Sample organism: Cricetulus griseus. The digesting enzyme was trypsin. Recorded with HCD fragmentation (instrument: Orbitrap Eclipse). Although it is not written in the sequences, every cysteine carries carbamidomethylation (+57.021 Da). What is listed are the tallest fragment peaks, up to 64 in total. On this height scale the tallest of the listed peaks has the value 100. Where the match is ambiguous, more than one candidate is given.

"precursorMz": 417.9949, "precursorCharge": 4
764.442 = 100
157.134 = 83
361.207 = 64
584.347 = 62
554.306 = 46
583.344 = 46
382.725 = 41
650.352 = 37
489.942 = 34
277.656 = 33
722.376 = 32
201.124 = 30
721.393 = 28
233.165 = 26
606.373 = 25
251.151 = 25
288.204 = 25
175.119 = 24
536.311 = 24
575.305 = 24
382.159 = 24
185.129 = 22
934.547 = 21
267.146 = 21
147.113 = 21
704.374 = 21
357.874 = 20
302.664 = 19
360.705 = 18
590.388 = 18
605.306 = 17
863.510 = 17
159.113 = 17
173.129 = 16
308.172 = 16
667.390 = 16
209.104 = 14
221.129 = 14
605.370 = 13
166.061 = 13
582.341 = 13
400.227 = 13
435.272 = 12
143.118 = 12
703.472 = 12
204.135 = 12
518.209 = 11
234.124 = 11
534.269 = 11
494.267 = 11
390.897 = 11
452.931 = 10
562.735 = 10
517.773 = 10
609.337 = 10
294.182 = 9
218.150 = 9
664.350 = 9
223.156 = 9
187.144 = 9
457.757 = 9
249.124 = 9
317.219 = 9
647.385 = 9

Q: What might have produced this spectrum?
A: ALQSVVHAVPLHELR
Confidence: 99%

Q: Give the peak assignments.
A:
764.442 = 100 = y6
157.134 = 83 = a2
361.207 = 64 = ?
584.347 = 62 = ?
554.306 = 46 = y4
583.344 = 46 = ?
382.725 = 41 = y6++
650.352 = 37 = ?
489.942 = 34 = ?
277.656 = 33 = y4++
722.376 = 32 = ?
201.124 = 30 = ?
721.393 = 28 = ?
233.165 = 26 = ?
606.373 = 25 = ?
251.151 = 25 = ?
288.204 = 25 = y2
175.119 = 24 = y1
536.311 = 24 = y9++
575.305 = 24 = ?
382.159 = 24 = ?
185.129 = 22 = b2
934.547 = 21 = y8
267.146 = 21 = ?
147.113 = 21 = ?
704.374 = 21 = ?
357.874 = 20 = y9+++
302.664 = 19 = ?
360.705 = 18 = ?
590.388 = 18 = ?
605.306 = 17 = ?
863.510 = 17 = y7
159.113 = 17 = ?
173.129 = 16 = ?
308.172 = 16 = int. VHA
667.390 = 16 = y5
209.104 = 14 = ?
221.129 = 14 = ?
605.370 = 13 = ?
166.061 = 13 = ?
582.341 = 13 = ?
400.227 = 13 = ?
435.272 = 12 = ?
143.118 = 12 = ?
703.472 = 12 = ?
204.135 = 12 = ?
518.209 = 11 = ?
234.124 = 11 = ?
534.269 = 11 = ?
494.267 = 11 = ?
390.897 = 11 = y10+++
452.931 = 10 = y12+++
562.735 = 10 = ?
517.773 = 10 = ?
609.337 = 10 = ?
294.182 = 9 = ?
218.150 = 9 = ?
664.350 = 9 = ?
223.156 = 9 = ?
187.144 = 9 = ?
457.757 = 9 = ?
249.124 = 9 = ?
317.219 = 9 = ?
647.385 = 9 = ?

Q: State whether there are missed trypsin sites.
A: Missed sites: 0.

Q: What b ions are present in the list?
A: b2.

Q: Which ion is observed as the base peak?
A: m/z 764.442 is labelled y6, which refers to the last 6 residues (PLHELR), charge 1+.